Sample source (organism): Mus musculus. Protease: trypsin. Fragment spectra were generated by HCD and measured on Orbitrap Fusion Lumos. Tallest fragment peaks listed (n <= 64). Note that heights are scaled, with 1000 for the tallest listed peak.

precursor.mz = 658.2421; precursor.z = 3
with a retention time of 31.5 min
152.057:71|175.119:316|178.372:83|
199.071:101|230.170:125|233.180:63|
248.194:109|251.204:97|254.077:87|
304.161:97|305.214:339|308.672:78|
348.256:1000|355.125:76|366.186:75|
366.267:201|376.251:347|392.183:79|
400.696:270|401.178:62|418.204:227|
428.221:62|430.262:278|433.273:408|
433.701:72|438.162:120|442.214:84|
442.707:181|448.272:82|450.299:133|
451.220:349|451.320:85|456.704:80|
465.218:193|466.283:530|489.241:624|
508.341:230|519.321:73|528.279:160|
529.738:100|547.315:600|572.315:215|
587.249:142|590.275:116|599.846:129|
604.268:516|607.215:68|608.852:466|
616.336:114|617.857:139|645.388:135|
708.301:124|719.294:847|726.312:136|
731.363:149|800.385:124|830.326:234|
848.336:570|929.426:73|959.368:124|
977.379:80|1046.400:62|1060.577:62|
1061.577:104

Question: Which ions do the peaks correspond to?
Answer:
175.119  y1 +R
304.161  y2 +E
418.204  y3 +N
489.241  y4 +A
604.268  y5 +D
719.294  y6 +D
848.336  y7 +E
977.379  y8 +E
376.251  b1 +(tmtpro)-A
433.273  b2 +G
547.315  b3 +N
401.178  y3-17
830.326  y7-18
959.368  y8-18
1046.400  y9-98
616.336  b4-98
731.363  b5-98
348.256  a1
519.321  a3
305.214  cleaved tag

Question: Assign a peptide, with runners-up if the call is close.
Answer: (tmtpro)-AGNS(ph)DS(ph)EEDDANER [99%]

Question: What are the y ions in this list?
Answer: y1, y2, y3, y4, y5, y6, y7 and y8.

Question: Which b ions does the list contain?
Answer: b1, b2 and b3.

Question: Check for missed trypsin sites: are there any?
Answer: Missed cleavages: none.